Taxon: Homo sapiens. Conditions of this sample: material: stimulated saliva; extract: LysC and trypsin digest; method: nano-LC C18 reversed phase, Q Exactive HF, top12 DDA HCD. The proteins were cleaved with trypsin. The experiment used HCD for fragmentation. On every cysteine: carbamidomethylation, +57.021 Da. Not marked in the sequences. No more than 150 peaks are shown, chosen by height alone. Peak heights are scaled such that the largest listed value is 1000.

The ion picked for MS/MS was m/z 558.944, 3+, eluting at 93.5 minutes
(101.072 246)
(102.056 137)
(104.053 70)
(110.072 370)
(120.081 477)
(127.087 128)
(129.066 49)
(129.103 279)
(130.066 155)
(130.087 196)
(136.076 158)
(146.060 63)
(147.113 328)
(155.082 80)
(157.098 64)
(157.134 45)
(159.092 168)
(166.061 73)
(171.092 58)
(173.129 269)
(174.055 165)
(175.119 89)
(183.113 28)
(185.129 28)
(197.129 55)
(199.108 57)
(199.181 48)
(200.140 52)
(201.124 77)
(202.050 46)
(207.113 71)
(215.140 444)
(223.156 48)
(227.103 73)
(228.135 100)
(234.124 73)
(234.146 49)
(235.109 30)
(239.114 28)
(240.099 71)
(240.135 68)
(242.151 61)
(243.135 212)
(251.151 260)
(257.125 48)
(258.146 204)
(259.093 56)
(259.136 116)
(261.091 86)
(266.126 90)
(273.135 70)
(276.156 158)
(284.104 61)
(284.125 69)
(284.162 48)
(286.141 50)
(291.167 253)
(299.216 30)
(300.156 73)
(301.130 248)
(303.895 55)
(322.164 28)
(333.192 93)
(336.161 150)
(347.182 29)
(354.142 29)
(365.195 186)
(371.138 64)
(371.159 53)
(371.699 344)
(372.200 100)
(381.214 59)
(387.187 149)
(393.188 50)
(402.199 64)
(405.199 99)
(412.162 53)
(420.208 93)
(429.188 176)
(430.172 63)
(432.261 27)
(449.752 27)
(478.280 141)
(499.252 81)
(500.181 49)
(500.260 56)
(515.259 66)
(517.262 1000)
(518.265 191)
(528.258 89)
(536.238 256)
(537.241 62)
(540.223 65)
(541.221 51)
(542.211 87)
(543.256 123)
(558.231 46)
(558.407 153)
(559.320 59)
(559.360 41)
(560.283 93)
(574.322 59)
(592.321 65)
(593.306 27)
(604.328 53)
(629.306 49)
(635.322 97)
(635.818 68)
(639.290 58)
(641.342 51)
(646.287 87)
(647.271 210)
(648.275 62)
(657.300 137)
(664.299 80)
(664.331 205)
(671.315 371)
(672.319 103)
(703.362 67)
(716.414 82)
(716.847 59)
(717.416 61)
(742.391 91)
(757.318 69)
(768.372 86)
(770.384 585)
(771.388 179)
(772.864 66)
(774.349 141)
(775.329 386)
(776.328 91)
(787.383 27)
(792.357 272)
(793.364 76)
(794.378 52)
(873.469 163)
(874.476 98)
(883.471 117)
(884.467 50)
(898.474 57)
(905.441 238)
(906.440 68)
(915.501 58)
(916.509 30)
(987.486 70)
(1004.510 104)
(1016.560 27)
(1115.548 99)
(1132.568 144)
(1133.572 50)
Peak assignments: 147.11 (y1+), 276.16 (y2+), 405.20 (y3+), 536.24 (y4+), 664.30 (y5+), 792.36 (y6+), 905.44 (y7+), 1004.51 (y8+), 1132.57 (y9+), 635.32 (y10++), 716.85 (y11++), 243.14 (b2+), 543.26 (b4+), 671.32 (b5+), 336.16 (b5++), 770.38 (b6+), 883.47 (b7+), 129.10 (y1-H2O+), 130.09 (y1-NH3+), 258.15 (y2-H2O+), 387.19 (y3-H2O+), 646.29 (y5-H2O+), 647.27 (y5-NH3+), 774.35 (y6-H2O+), 775.33 (y6-NH3+), 987.49 (y8-NH3+), 1115.55 (y9-NH3+), 772.86 (y12-NH3++), 215.14 (a2+), 515.26 (a4+), 742.39 (a6+), 200.14 (QV-CO internal), 228.14 (QV internal), 242.15 (IQ internal), 257.13 (QQ internal), 259.09 (EQ(deam) internal), 261.09 (ME internal), 266.13 (HQ internal), 273.14 (YH-CO internal), 301.13 (YH internal), 365.20 (HQV internal), 412.16 (EYH-H2O internal), 429.19 (YHQ internal), 430.17 (EYH internal), 478.28 (HQVI internal), 528.26 (YHQV internal), 558.23 (EYHQ internal), 101.07 (Q immonium), 102.06 (E immonium), 104.05 (M immonium), 110.07 (H immonium), 136.08 (Y immonium), 537.24 (y4+ 13C), 635.82 (y10++ 13C), 648.28 (y5-NH3+ 13C), 672.32 (b5+ 13C), 771.39 (b6+ 13C), 776.33 (y6-NH3+ 13C), 793.36 (y6+ 13C), 884.47 (b7+ 13C), 906.44 (y7+ 13C), 1133.57 (y9+ 13C)
Ranked matches:
1) LEYHQVIQQMEQ(deam)K (secure, 99%)
PTMs: deamidation on Q12
Elemental formula: C73H115N19O24S
Calculated mass: 1673.8083 Da
Cleavages seen: 11 of 12